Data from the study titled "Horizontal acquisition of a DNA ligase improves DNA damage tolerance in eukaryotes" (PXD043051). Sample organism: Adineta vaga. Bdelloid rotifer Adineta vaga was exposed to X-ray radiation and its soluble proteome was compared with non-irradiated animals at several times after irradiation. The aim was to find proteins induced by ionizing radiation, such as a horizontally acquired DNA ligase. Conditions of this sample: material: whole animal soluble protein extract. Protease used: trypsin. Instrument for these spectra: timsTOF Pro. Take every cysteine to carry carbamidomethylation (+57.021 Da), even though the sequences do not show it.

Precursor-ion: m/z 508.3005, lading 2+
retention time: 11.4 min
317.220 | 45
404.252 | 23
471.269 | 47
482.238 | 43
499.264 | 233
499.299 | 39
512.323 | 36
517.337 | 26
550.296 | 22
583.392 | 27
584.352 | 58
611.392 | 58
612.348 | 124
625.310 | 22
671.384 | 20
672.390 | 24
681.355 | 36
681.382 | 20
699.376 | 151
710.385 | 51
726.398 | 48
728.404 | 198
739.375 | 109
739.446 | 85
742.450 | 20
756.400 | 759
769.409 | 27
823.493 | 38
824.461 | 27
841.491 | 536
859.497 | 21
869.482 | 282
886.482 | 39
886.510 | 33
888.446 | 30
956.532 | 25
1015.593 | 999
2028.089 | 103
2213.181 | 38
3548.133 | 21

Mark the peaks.
317.220 y3 +GIK, 404.252 y4 +S, 517.337 y5 +L, 859.497 y8 +VNE, 499.264 b4, 612.348 b5 +L, 699.376 b6 +S, 756.400 b7 +G, 869.482 b8 +I, 841.491 y8-H2O, 482.238 b4-NH3, 681.355 b6-H2O, 739.375 b7-NH3, 471.269 a4, 584.352 a5, 671.384 a6, 728.404 a7, 499.299 precursor-H2O^2, 1015.593 precursor

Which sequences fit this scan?
* RVNELSGIK (very high)